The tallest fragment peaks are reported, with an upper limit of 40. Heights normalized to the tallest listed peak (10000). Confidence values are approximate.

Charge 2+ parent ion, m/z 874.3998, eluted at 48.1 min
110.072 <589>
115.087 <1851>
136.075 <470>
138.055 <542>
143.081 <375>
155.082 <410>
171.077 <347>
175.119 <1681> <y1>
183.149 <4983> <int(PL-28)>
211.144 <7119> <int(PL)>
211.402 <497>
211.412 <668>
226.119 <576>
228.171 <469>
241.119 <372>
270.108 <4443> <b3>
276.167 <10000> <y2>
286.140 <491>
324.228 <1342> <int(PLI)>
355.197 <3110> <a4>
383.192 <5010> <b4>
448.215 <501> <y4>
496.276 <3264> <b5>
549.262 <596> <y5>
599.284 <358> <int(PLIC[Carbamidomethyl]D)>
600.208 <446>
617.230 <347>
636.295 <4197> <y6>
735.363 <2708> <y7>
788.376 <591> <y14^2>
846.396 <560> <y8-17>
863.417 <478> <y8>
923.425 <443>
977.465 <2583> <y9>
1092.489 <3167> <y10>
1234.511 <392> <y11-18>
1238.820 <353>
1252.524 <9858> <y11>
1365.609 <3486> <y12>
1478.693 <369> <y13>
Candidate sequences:
1. GDPLIC[Carbamidomethyl]DNQVSTGDTR 99%
Intensity explained: 88%; Bonds covered: 13 of 15; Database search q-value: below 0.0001; Protein: Agrin (AGRN, O00468); Organism: Homo sapiens; Measured neutral mass: 1746.785 Da; Specificity: one end was not made by the enzyme

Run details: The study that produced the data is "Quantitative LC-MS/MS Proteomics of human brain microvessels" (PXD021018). Sample source (organism): Homo sapiens. Experimental condition: material: brain microvessels; extract: tryptic peptides (FASP). The digest was prepared with trypsin. MS instrument: Q Exactive HF | fragmentation: HCD.